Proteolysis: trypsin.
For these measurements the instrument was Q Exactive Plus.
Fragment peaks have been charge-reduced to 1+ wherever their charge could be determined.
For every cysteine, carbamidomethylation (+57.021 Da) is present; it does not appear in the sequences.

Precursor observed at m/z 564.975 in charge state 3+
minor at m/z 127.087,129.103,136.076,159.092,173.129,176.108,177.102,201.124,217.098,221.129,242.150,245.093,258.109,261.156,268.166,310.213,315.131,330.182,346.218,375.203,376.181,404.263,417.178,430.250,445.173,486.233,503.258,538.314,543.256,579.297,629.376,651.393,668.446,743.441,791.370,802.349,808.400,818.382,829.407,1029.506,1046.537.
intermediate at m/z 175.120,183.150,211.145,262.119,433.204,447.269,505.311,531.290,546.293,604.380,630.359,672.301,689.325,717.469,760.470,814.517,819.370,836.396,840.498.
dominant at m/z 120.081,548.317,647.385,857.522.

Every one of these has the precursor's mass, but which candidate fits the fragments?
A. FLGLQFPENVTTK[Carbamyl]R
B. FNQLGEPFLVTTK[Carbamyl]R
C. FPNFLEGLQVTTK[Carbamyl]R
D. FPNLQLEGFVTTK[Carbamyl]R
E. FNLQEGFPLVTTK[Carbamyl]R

Select E (FNLQEGFPLVTTK[Carbamyl]R).

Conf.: 90%
Ions assigned:
m/z 175.12: y1 +R
m/z 346.22: y2 +K[Carbamyl]
m/z 447.27: y3 +T
m/z 548.32: y4 +T
m/z 647.39: y5 +V
m/z 760.47: y6 +L
m/z 857.52: y7 +P
m/z 262.12: b2 +FN
m/z 375.20: b3 +L
m/z 503.26: b4 +Q
m/z 689.33: b6 +EG
m/z 836.40: b7 +F
m/z 1046.54: b9 +PL
m/z 531.29: y4-NH3
m/z 629.38: y5-H2O
m/z 630.36: y5-NH3
m/z 743.44: y6-NH3
m/z 840.50: y7-NH3
m/z 245.09: b2-NH3
m/z 486.23: b4-NH3
m/z 672.30: b6-NH3
m/z 818.38: b7-H2O
m/z 819.37: b7-NH3
m/z 1029.51: b9-NH3
m/z 808.40: a7
m/z 173.13: internal-VT-CO
m/z 183.15: internal-PL-CO
m/z 201.12: internal-VT
m/z 211.15: internal-PL
m/z 242.15: internal-LQ
m/z 258.11: internal-QE
m/z 310.21: internal-PLV
m/z 315.13: internal-QEG
m/z 120.08: imm F